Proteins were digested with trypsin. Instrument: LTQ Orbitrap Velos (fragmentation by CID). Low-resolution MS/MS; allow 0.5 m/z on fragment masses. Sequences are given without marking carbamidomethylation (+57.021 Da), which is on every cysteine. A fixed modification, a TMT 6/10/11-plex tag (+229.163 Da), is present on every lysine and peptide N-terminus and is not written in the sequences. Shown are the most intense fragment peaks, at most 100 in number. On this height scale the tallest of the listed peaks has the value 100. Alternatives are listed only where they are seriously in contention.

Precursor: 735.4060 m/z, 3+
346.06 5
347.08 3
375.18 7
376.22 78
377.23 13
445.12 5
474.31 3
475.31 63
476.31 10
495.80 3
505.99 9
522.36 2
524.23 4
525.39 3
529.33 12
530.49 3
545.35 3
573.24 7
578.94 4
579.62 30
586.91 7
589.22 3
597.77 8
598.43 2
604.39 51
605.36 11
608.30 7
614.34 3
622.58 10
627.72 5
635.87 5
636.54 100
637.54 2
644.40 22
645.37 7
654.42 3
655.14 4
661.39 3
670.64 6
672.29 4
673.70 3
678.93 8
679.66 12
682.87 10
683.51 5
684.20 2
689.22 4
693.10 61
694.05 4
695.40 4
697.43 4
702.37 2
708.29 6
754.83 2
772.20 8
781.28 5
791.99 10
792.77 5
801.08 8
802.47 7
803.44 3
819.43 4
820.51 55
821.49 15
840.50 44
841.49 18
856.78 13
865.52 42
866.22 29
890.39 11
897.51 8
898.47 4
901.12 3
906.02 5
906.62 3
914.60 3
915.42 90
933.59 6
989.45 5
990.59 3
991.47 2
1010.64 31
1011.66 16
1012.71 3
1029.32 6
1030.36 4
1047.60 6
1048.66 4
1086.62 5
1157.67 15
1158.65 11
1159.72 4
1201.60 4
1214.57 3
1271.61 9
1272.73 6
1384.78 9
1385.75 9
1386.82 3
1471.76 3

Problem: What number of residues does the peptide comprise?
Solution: 16 residues long.

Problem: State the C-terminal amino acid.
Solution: K, lysine.

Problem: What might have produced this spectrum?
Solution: LWDPVGLM[Oxidation]GGLSEEVK
Conf.: 99%
Alternative assignments: none found

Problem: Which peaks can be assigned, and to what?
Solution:
376.22 y1
475.31 y2
604.39 y3
820.51 y5
933.59 y6
1047.60 y8
654.42 y10(2+)
682.87 y11(2+)
529.33 b2
644.40 b3
840.50 b5
897.51 b6
1010.64 b7
505.99 b7(2+)
1157.67 b8
579.62 b8(2+)
1214.57 b9
1271.61 b10
636.54 b10(2+)
1384.78 b11
693.10 b11(2+)
1471.76 b12
801.08 b13(2+)
865.52 b14(2+)
915.42 b15(2+)
802.47 y5-H2O
791.99 b13-H2O(2+)
377.23 y1+i
476.31 y2+i
530.49 b2+i
605.36 y3+i
821.49 y5+i
841.49 b5+i
898.47 b6+i
1011.66 b7+i
1048.66 y8+i
1158.65 b8+i
1272.73 b10+i
1385.75 b11+i

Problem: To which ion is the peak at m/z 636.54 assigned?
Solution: For m/z 636.54, the assignment is b10(2+): the first 10 residues (LWDPVGLMGG), charge 2+.